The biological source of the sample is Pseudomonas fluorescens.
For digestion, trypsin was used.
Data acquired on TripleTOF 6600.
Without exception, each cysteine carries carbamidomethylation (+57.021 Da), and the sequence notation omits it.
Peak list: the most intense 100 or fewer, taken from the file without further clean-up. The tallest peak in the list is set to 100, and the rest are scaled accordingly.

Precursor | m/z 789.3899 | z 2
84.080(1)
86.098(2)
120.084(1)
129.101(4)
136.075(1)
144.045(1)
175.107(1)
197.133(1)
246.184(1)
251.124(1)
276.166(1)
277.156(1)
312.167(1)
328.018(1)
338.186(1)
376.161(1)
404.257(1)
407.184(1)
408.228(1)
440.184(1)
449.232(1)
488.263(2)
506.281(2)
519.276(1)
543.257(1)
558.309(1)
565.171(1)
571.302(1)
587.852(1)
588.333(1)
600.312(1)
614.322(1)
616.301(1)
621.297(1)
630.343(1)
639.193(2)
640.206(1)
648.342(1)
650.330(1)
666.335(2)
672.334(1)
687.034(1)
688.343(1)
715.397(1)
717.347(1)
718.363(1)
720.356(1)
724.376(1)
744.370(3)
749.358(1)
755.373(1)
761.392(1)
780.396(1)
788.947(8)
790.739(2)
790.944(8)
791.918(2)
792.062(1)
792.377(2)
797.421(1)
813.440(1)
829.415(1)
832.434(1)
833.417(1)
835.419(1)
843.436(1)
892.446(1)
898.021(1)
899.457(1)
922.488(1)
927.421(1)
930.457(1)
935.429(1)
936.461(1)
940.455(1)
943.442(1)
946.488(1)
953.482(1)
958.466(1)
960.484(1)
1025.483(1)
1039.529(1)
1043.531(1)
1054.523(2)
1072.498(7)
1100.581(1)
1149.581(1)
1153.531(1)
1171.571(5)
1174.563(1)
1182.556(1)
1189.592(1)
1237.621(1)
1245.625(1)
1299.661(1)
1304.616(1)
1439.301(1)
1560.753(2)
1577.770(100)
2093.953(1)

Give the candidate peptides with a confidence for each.
- MFKVNEYFDGTVK | 99%

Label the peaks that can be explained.
84.080 immonium K-NH3, 120.084 immonium F, 129.101 y(1)-H2O, 136.075 immonium Y, 246.184 y(2), 251.124 a(2), 404.257 y(4), 488.263 b(4)-H2O, 506.281 b(4), 519.276 y(5), 648.342 y(6)-H2O, 650.330 y(11) 2+, 666.335 y(6), 749.358 b(6), 780.396 p-H2O 2+, 829.415 y(7), 940.455 y(8)-H2O, 958.466 y(8), 1072.498 y(9), 1171.571 y(10), 1299.661 y(11), 1577.770 p

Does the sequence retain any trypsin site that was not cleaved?
The chain stayed uncut after K3, which makes 1.

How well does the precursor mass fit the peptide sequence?
Referenced to the computed m/z of 789.3871, the error is +3.6 ppm.

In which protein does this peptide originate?
Pyrimidine/purine nucleoside phosphorylase (ppnP, Q3K965), residues 1 to 13.

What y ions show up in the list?
y2, y4, y5, y6, y7, y8, y9, y10 and y11.